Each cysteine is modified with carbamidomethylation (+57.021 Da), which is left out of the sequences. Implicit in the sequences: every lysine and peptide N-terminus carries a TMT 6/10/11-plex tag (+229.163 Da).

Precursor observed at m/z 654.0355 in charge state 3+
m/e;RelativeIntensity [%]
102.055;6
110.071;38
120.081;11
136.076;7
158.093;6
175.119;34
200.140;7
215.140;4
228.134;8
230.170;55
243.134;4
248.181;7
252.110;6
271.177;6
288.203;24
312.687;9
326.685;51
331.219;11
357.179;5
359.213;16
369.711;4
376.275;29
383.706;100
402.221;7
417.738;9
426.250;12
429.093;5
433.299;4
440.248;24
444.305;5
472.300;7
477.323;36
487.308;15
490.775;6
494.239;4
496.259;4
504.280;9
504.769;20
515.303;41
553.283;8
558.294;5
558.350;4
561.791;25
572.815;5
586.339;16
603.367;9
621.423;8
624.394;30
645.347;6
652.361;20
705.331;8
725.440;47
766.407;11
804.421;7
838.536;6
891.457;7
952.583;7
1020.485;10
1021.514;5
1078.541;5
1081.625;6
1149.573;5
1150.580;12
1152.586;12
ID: DGIHNLENITFTK
P(correct): 99%
Competing matches: none
PTMs: only the fixed ones; Formula: C82[13C]8H144N20[15N]2O26; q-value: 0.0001; Source protein: Proteasome subunit beta type-2 (Psmb2, P40307); Protein's organism: Rattus norvegicus; Order taken from the database: D1-G2
Identified fragments:
b5++	383.706
intact tag	230.170
b4++	326.685
y4+	725.440
b3+	515.303
immonium H	110.071
y2+	477.323
y3+	624.394
y1+	376.275
b8++	561.791
b6++	440.248
b4+	652.361
b7++	504.769
a3+	487.308
b5+	766.407
immonium F	120.081
b8-NH3++	553.283
NL internal	228.134
b2+	402.221
NL-CO internal	200.140
immonium E	102.055
HN internal	252.110
NLE internal	357.179
LE internal	243.134
IT internal	215.140
HNLE internal	494.239
b7-NH3++	496.259

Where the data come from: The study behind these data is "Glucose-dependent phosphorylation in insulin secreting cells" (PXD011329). Sample: Rattus norvegicus. Sample conditions: strain: INS-1E; material: cell lysate; medium: Krebs-Ringer bicarbonate HEPES buffer; multiplexed conditions: high glucose 16.7 mM and low glucose 2.5 mM at 5, 30 and 60 min. The digestion used trypsin. The mass spectrometer used for acquisition was LTQ Orbitrap Elite.